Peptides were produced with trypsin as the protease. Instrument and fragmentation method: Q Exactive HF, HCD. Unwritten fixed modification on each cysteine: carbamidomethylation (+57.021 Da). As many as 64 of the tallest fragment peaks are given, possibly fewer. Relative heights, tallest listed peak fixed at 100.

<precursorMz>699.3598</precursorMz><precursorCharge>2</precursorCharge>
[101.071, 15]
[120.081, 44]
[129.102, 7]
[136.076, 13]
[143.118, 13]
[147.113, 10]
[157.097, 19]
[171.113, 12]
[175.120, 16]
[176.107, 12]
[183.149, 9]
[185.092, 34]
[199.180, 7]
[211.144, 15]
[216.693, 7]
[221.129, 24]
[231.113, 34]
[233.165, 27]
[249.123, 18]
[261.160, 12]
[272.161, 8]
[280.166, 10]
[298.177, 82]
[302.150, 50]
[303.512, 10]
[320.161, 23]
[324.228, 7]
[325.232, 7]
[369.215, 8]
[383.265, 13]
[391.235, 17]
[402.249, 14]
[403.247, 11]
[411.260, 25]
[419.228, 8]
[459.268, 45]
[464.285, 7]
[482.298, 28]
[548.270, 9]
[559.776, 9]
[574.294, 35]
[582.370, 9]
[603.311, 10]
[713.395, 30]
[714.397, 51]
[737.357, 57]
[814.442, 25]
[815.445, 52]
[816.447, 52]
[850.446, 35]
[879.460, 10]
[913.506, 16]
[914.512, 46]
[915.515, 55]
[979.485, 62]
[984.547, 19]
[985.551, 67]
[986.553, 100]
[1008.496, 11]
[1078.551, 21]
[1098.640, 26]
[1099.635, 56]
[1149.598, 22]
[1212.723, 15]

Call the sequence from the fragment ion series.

Charge 2+ and m/z 699.3598 put the neutral mass of the precursor at 1396.705 Da.

Start at 19.018 (water plus a proton) and follow the y series from the C-terminus:
y1 175.120: +156.102 = R
y3 402.249: +227.129 = a gap consistent with A + R, or L/I + N, or Q + V
y4 459.268: +57.019 = G
y5 574.294: +115.026 = D
y6 737.357: +163.063 = Y
y7 850.446: +113.089 = L/I
y8 979.485: +129.039 = perhaps E
y9 1078.551: +99.066 = V
y10 1149.598: +71.047 = A
From the last y ion to the intact peptide (MH+): 248.11 = a gap consistent with F + T

b ions, from the N-terminus, starting at a proton (1.007):
b2 249.123: +248.116 = a gap consistent with F + T
b3 320.161: +71.038 = A
b4 419.228: +99.067 = V
b5 548.270: +129.042 = perhaps E

These singly charged ions give only part of the sequence: {248.116}AV{129.042}LYDG{227.129}R. I and L are not distinguished.

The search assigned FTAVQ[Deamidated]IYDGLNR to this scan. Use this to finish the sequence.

248.116 Da is FT, whose residues add up to 248.116.
129.042 Da is Q[Deamidated], whose residues add up to 129.043.
227.129 Da is LN, whose residues add up to 227.127.
Calculated mass 1396.699 Da; observed 1396.705 Da.

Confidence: almost certain
Assignments:
120.08,immonium F
136.08,immonium Y
175.12,y1
221.13,a2
231.11,b2-H2O
249.12,b2
272.16,int. TAV
302.15,b3-H2O
320.16,b3
391.24,a4
402.25,y3
419.23,b4
459.27,y4
548.27,b5
574.29,y5
737.36,y6
850.45,y7
979.49,y8
1078.55,y9
1149.60,y10